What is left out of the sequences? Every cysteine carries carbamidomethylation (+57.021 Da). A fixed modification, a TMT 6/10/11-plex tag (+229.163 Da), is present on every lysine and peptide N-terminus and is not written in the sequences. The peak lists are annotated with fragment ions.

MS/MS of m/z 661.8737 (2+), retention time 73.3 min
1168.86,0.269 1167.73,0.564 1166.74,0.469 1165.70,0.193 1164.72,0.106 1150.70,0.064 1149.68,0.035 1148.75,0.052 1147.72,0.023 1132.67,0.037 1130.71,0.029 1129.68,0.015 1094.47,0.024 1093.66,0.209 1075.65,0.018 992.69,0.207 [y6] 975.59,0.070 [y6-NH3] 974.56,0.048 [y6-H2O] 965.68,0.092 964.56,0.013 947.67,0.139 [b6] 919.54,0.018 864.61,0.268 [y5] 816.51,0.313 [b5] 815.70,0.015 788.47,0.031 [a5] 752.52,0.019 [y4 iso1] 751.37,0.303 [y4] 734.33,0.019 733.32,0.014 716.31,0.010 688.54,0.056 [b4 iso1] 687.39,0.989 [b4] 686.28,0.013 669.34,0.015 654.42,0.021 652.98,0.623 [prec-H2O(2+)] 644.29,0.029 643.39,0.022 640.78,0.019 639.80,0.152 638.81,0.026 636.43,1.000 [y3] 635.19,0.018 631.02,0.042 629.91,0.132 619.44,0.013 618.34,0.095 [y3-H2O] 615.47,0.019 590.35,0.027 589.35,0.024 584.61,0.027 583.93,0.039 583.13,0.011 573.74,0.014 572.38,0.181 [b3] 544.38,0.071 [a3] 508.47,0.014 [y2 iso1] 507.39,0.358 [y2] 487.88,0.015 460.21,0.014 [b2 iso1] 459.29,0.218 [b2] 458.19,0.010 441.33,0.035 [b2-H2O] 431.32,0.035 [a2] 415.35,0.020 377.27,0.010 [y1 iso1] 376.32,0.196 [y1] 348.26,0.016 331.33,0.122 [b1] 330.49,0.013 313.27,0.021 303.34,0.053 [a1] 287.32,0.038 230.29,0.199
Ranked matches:
#1 TQLDEMK - secure
Calculated monoisotopic mass: 1321.7317 Da
Precursor error: +0.8 ppm
Intensity explained: 63%
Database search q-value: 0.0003
Neutral mass: 1321.733 Da

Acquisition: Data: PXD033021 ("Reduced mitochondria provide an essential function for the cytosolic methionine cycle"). Sample: Paratrimastix pyriformis. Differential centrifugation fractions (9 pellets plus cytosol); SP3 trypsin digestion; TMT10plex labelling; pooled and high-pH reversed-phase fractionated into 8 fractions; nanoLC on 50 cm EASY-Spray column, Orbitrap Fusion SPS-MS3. The sample: material: cells; tmt channels: differential centrifugation subcellular fractions (LOPIT). Peptides were produced with trypsin as the protease. Instrument: Orbitrap Fusion (fragmentation by CID). Expect fragment mass errors of up to 0.5 m/z.